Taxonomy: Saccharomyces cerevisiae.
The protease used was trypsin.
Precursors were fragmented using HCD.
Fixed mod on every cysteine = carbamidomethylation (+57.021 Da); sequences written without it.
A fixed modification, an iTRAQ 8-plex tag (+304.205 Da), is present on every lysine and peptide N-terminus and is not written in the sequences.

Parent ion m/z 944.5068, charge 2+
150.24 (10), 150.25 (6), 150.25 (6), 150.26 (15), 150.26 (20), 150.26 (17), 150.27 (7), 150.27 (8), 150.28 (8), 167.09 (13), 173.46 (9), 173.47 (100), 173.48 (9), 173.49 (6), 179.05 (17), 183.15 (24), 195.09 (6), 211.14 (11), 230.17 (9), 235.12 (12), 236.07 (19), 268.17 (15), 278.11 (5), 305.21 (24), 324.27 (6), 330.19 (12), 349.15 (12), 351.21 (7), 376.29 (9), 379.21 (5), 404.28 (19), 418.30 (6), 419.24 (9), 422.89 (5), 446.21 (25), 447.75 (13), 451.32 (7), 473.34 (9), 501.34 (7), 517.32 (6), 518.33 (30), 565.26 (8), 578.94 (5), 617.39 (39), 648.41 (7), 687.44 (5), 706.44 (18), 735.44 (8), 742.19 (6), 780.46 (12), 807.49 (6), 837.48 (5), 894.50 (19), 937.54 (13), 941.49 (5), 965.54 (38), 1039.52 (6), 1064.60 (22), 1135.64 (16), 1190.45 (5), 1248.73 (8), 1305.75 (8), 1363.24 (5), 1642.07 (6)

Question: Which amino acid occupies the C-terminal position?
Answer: Cysteine (C).

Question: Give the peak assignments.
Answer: y1 = 179.05, y2 = 236.07, y3 = 349.15, y4 = 446.21, b1 = 404.28, b2 = 518.33, b3 = 617.39, b4 = 780.46, b5 = 837.48, b6 = 894.50, b7 = 965.54, b8 = 1064.60, b9 = 1135.64, b10 = 1248.73, b11 = 1305.75, a1 = 376.29, a7 = 937.54, PLG internal = 268.17, YGG internal = 278.11, ALGH internal = 379.21, tag ion = 305.21

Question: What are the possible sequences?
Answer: VNVYGGAVALGHPLGC, 0.99

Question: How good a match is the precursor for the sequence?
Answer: We calculate m/z 944.5063, so the error is +0.6 ppm.

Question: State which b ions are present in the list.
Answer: b1, b2, b3, b4, b5, b6, b7, b8, b9, b10 and b11.